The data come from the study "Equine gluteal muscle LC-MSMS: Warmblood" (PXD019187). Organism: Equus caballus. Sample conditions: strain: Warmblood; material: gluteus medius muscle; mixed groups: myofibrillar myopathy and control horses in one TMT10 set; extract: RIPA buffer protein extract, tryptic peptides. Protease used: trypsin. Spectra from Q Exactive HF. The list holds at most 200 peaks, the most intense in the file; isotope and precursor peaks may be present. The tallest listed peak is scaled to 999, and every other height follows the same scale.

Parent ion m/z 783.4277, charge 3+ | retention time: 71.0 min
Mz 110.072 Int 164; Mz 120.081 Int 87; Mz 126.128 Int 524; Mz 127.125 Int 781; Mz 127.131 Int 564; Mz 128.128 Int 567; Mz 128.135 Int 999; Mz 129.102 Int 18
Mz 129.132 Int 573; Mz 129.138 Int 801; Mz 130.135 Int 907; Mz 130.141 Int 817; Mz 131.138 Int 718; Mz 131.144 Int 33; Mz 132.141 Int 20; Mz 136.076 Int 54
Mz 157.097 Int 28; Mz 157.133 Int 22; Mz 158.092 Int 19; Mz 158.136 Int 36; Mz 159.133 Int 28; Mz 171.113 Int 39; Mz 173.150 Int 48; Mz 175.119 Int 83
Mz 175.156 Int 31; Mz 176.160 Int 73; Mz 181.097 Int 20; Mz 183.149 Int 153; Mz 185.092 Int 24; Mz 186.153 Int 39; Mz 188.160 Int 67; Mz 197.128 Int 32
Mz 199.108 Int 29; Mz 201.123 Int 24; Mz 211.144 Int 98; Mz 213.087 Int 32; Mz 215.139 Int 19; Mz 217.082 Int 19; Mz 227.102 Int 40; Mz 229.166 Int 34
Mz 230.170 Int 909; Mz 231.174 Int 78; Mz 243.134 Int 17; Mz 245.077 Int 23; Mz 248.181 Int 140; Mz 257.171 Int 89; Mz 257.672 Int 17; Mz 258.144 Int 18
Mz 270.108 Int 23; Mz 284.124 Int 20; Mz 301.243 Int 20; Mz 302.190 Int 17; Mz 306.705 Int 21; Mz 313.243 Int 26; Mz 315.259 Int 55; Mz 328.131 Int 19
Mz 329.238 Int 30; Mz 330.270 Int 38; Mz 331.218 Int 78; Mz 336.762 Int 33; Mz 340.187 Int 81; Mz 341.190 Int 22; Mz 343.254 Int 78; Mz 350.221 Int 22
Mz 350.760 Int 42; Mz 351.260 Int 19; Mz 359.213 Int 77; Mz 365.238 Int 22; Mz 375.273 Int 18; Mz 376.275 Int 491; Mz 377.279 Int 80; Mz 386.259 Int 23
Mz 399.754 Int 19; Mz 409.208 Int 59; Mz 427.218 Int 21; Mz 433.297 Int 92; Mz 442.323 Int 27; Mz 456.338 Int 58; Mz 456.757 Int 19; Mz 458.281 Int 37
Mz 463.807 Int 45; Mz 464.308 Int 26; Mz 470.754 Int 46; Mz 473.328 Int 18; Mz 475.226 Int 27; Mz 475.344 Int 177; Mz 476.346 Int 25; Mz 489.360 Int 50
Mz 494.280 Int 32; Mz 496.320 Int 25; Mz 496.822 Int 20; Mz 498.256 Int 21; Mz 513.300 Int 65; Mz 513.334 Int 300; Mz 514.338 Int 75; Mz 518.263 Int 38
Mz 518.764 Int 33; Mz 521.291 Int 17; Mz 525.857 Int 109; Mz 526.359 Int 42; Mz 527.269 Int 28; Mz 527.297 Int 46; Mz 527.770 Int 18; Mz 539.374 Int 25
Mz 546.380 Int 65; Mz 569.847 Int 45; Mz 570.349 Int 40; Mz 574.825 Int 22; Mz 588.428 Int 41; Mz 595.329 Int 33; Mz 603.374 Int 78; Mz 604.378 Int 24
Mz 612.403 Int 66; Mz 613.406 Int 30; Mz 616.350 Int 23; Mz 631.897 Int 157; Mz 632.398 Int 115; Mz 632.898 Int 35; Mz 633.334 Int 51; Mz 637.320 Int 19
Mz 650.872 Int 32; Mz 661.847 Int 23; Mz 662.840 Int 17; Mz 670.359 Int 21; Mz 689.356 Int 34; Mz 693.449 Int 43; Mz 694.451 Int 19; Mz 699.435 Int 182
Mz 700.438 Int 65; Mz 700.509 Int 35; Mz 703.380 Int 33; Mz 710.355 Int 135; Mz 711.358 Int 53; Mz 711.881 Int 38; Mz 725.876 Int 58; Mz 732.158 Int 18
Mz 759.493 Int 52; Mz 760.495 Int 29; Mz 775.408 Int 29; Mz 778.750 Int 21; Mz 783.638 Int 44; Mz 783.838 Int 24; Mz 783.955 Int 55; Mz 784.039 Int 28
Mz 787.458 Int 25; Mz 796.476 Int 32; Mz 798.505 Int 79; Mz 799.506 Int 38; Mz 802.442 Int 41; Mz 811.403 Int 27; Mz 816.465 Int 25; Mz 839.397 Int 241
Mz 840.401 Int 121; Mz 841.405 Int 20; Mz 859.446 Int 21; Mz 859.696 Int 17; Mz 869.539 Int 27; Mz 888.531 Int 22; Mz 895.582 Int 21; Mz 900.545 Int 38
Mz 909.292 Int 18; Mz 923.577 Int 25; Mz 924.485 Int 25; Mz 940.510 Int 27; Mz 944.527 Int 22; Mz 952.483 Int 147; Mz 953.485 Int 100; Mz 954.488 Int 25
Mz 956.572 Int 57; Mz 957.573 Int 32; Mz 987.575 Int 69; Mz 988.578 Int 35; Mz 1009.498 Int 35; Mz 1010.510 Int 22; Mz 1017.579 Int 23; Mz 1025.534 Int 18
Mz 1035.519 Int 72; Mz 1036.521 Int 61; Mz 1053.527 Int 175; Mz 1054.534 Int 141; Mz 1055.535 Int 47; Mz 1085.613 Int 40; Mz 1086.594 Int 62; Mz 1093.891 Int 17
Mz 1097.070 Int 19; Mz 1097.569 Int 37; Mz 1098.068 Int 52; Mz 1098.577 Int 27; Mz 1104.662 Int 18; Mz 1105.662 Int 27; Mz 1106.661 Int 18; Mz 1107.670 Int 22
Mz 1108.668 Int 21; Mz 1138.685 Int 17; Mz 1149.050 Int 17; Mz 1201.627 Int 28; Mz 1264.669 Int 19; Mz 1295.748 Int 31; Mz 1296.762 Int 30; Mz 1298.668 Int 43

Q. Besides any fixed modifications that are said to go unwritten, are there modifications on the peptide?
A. Yes, specifically a TMT 6/10/11-plex tag on the N-terminus and a TMT 6/10/11-plex tag on K17.

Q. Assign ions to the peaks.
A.
- 110.07: imm. H
- 126.13: reporter ion
- 127.13: reporter ion
- 127.13: reporter ion
- 128.13: reporter ion
- 128.14: reporter ion
- 129.13: reporter ion
- 129.14: reporter ion
- 130.14: reporter ion
- 130.14: reporter ion
- 131.14: reporter ion
- 131.14: reporter ion
- 132.14: reporter ion+i
- 136.08: imm. Y
- 230.17: cleaved tag
- 231.17: cleaved tag+i
- 257.17: y2²⁺
- 257.67: y2²⁺+i
- 258.14: internal SAV
- 306.71: y3²⁺
- 331.22: b1
- 340.19: internal PIE
- 341.19: internal PIE+i
- 350.22: y4²⁺
- 376.28: y1
- 377.28: y1+i
- 399.75: y5²⁺
- 427.22: internal PIES
- 494.28: b2
- 498.26: internal PIESA
- 513.33: y2
- 514.34: y2+i
- 595.33: b3
- 612.40: y3
- 613.41: y3+i
- 699.44: y4
- 700.44: y4+i
- 710.36: b4
- 711.36: b4+i
- 798.51: y5
- 799.51: y5+i
- 811.40: a5
- 839.40: b5
- 840.40: b5+i
- 841.41: b5+2i
- 869.54: y6
- 924.49: a6
- 952.48: b6
- 953.49: b6+i
- 954.49: b6+2i
- 956.57: y7
- 957.57: y7+i
- 1025.53: a7
- 1035.52: b7-H2O
- 1036.52: b7-H2O+i
- 1053.53: b7
- 1054.53: b7+i
- 1055.54: b7+2i
- 1085.61: y8
- 1295.75: y10
- 1296.76: y10+i

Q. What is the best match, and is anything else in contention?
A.
1. [TMT6plex]-TYTDELTPIESAVSVHK[TMT6plex] (prob. 99%)

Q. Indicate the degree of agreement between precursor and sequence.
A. theoretical_mz=783.4298; error=-2.7 ppm.